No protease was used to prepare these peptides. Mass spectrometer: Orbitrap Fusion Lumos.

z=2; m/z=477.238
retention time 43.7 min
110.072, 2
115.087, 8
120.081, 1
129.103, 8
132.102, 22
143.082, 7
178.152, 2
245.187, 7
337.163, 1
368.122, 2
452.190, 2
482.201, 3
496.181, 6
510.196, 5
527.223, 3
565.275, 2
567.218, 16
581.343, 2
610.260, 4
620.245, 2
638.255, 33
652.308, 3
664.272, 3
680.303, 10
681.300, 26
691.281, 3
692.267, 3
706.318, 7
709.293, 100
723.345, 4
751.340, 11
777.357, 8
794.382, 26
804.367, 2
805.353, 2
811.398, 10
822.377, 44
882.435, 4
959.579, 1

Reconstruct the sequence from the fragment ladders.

Precursor (2+) at m/z 477.238: neutral mass 952.461 Da.

y series, C-terminal residue first, counted from water plus a proton (19.018):
y1 132.102: +113.084 = L/I
y2 245.187: +113.085 = L/I
y ion 581.343: +336.156 = an unread stretch
y ion 811.398: +230.055 = a gap consistent with D + D
y ion 882.435: +71.037 = A
Difference between MH+ and the last y ion: 71.03 = A

b ions read from the N-terminal end; the starting point is a proton (1.007):
b2 143.082: +142.075 = a gap consistent with A + A
b ion 510.196: +367.114 = an unread stretch
b ion 638.255: +128.059 = Q
b ion 709.293: +71.038 = A
b ion 822.377: +113.084 = L/I
From the final b ion to the full peptide (MH+, water subtracted): 113.08 = L/I

Joining the ladders at b 510.196 and y 581.343: 137.06 = H

Sequence with mass gaps: AA(230.055 Da)HQALL. Each L may be isoleucine.

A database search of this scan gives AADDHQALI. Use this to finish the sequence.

DD weighs 230.054, for the gap of 230.055.
The peptide's calculated mass is 952.461 Da.

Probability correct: 0.99
Matched peaks:
  132.102 y(1)
  245.187 y(2)
  581.343 y(5)
  811.398 y(7)
  882.435 y(8)
  143.082 b(2)
  510.196 b(5)
  638.255 b(6)
  709.293 b(7)
  822.377 b(8)
  620.245 b(6)-H2O
  691.281 b(7)-H2O
  692.267 b(7)-NH3
  804.367 b(8)-H2O
  805.353 b(8)-NH3
  115.087 a(2)
  482.201 a(5)
  610.260 a(6)
  681.300 a(7)
  794.382 a(8)
  337.163 HQA internal
  368.122 DDH internal
  452.190 DHQA internal
  496.181 DDHQ internal
  110.072 Imm-H